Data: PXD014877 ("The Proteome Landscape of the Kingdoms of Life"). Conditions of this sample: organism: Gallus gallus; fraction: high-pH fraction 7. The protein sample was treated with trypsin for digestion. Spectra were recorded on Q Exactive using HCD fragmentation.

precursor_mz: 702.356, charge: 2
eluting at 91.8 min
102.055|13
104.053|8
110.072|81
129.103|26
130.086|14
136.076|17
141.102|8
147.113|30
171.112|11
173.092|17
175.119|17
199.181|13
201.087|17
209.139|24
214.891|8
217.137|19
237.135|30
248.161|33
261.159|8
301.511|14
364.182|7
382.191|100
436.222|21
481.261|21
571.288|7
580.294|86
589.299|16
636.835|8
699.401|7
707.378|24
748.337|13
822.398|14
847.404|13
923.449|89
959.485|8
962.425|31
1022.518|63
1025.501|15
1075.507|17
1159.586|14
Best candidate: MLHVTDTGIGMTK (99%)
Modified residues: none; Formula: C59H102N16O19S2; Calculated monoisotopic mass: 1402.6949 Da; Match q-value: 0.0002; Measured neutral mass: 1402.697 Da
Fragment matches:
147.113  y(1)
248.161  y(2)
436.222  y(4)
707.378  y(7)
822.398  y(8)
923.449  y(9)
1022.518  y(10)
1159.586  y(11)
580.294  y(11)²⁺
636.835  y(12)²⁺
382.191  b(3)
481.261  b(4)
1025.501  b(10)
129.103  y(1)-H2O
130.086  y(1)-NH3
589.299  y(6)-NH3
571.288  y(11)-H2O²⁺
364.182  b(3)-H2O
217.137  a(2)
171.112  int GI
209.139  int HV-CO
237.135  int HV
104.053  imm(M)
110.072  imm(H)